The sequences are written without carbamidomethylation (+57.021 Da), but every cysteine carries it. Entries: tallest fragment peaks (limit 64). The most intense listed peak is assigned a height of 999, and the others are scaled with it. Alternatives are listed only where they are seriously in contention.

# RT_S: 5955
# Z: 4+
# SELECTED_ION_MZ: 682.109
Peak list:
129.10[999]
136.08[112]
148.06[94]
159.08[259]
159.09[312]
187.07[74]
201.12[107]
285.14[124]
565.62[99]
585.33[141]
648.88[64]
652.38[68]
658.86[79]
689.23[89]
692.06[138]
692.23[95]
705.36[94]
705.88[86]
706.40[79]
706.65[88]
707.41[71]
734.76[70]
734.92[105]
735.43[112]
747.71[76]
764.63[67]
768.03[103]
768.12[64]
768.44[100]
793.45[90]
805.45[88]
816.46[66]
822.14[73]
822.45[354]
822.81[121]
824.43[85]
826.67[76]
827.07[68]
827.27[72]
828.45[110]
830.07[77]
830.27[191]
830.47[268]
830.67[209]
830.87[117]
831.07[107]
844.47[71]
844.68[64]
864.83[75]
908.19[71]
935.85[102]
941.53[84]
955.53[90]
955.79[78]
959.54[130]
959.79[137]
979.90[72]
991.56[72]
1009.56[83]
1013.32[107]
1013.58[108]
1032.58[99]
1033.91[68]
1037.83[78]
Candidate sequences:
1. DKPRIPDPIHFPEIMHNVAKEIE, probability 0.90
PTMs: none; Monoisotopic mass: 2724.4058 Da; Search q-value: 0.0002; From protein: CCR4-NOT transcription complex subunit 1 (LOC113504324, A0A7E5WNX7); Protein positions: 798-820; Observed mass: 2724.407 Da
Ion assignments: y1 148.06, b10 2+ 585.33, b11 2+ 658.86, y12 2+ 705.36, b6 707.41, b7 822.45, b14 2+ 828.45, b9 1032.58

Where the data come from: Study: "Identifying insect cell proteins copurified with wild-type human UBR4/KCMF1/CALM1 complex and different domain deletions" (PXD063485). The sample was taken from Trichoplusia ni. Experimental condition: strain: High Five cells; material: purified recombinant human UBR4/KCMF1/CALM1 complex with copurified insect proteins; extract: HisTrap affinity and size-exclusion purification. For digestion, Asp-N was used. Measured on Orbitrap Exploris 480 (HCD).